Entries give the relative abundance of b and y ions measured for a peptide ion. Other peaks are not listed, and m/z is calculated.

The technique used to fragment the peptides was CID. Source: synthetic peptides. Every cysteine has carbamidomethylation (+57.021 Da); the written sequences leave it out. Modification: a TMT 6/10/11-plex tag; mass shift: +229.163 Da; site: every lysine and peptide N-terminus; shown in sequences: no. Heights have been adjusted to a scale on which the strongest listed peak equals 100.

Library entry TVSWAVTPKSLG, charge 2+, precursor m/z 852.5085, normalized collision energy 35
[730.466,100] [y5]
[831.514,63] [y6]
[774.435,61] [b5]
[930.582,47] [y7]
[974.551,45] [b7]
[873.503,44] [b6]
[1001.619,42] [y8]
[758.450,41] [b10²⁺]
[714.934,32] [b9²⁺]
[1274.731,30] [y10]
[814.992,29] [b11²⁺]
[703.398,26] [b4]
[517.318,25] [b3]
[1187.699,21] [y9]
[430.286,20] [b2]
[331.218,14] [b1]
[1373.799,11] [y11]
[633.413,4] [y4]
[637.869,1] [y10²⁺]

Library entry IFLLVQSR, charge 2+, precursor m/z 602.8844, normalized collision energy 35
[862.515,100] [y7]
[716.491,62] [b4]
[490.323,49] [b2]
[343.254,42] [b1]
[815.559,40] [b5]
[715.446,26] [y6]
[943.618,19] [b6]
[489.278,17] [y4]
[1030.650,10] [b7]
[245.143,6] [y4²⁺]
[390.210,6] [y3]
[175.119,3] [y1]
[262.151,3] [y2]
[358.227,2] [y6²⁺]

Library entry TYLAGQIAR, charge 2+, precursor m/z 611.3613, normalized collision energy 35
[863.482,100] [b6]
[891.505,93] [y8]
[678.402,75] [b4]
[494.281,72] [b2]
[1047.604,45] [b8]
[728.441,44] [y7]
[976.567,39] [b7]
[331.218,38] [b1]
[544.320,30] [y5]
[735.424,21] [b5]
[175.119,11] [y1]
[359.240,8] [y3]
[487.299,6] [y4]
[615.357,6] [y6]
[246.156,3] [y2]
[446.256,1] [y8²⁺]

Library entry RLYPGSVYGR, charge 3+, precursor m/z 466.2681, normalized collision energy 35
[611.843,100] [b9²⁺]
[735.378,95] [y7]
[501.800,91] [b7²⁺]
[638.326,79] [y6]
[395.204,77] [y3]
[368.193,74] [y7²⁺]
[583.332,65] [b8²⁺]
[452.266,58] [b6²⁺]
[581.304,48] [y5]
[331.713,44] [b3²⁺]
[193.639,39] [b1²⁺]
[494.272,39] [y4]
[250.181,26] [b2²⁺]
[408.750,22] [b5²⁺]
[380.239,17] [b4²⁺]
[662.419,17] [b3]
[175.119,16] [y1]
[1002.593,13] [b7]
[232.140,12] [y2]
[898.442,12] [y8]
[903.525,12] [b6]
[386.271,9] [b1]
[198.106,5] [y3²⁺]
[449.725,5] [y8²⁺]
[1011.526,5] [y9]
[499.355,4] [b2]
[247.640,3] [y4²⁺]
[816.493,3] [b5]

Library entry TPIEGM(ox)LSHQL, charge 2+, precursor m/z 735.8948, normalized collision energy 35
[670.397,100] [b4]
[597.336,20] [y5]
[606.318,20] [b9²⁺]
[1074.570,11] [b8]
[987.538,9] [b7]
[1140.572,9] [y10]
[331.218,7] [b1]
[397.219,6] [y3]
[1211.629,5] [b9]
[484.251,4] [y4]
[541.355,4] [b3]
[801.392,4] [y7]
[874.454,4] [b6]
[930.435,2] [y8]
[260.160,1] [y2]
[465.721,1] [y8²⁺]

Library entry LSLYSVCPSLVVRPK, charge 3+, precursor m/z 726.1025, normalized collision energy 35
[917.527,100] [y14²⁺]
[817.469,66] [y12²⁺]
[1124.735,51] [y8]
[642.887,49] [y9²⁺]
[473.328,47] [y2]
[562.871,47] [y8²⁺]
[735.937,32] [y11²⁺]
[1052.565,32] [b7]
[706.434,30] [b4]
[892.534,29] [b6]
[543.370,27] [b3]
[852.489,25] [b13²⁺]
[430.286,23] [b2]
[343.254,22] [b1]
[793.466,21] [b5]
[1284.766,21] [y9]
[692.421,20] [y10²⁺]
[827.566,14] [y5]
[874.010,12] [y13²⁺]
[315.218,10] [y3²⁺]
[376.276,8] [y1]
[629.430,8] [y3]
[1470.866,7] [y11]
[1027.682,5] [y7]
[470.829,4] [y6²⁺]
[940.651,4] [y6]
[1383.834,4] [y10]
[414.287,3] [y5²⁺]
[514.345,3] [y7²⁺]
[728.498,3] [y4]
[901.016,3] [b14²⁺]
[364.753,2] [y4²⁺]
[1236.650,2] [b9]
[1349.734,2] [b10]
[1547.870,2] [b12]
[1448.802,1] [b11]
[1633.930,1] [y12]